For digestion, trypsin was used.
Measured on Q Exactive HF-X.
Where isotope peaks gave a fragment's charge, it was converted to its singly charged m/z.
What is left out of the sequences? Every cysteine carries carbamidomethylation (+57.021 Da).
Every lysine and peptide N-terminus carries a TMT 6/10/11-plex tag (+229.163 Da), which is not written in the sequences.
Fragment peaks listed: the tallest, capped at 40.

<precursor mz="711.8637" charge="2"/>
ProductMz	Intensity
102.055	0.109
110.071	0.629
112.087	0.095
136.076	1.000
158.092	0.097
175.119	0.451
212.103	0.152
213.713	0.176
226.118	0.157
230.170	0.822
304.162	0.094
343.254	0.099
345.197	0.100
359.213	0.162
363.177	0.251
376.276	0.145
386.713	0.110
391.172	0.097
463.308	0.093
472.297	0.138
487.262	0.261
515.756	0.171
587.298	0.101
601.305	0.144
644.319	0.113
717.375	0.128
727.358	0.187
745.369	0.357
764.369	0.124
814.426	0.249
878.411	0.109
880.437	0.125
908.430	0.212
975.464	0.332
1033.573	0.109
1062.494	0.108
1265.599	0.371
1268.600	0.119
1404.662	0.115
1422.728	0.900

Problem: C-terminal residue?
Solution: Arginine (R).

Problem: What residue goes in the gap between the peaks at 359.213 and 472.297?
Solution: The gap comes to 113.084. The residue that fits is leucine or isoleucine (L/I), residue mass 113.084.

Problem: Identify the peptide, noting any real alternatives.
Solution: ELYHEEFAR
Posterior probability: 99%

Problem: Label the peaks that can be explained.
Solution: 102.055 immonium E, 110.071 immonium H, 112.087 immonium R-17, 136.076 immonium Y, 158.092 y1-17, 175.119 y1, 230.170 intact tag, 359.213 b1, 386.713 b4^2+, 472.297 b2, 515.756 b6^2+, 1422.728 p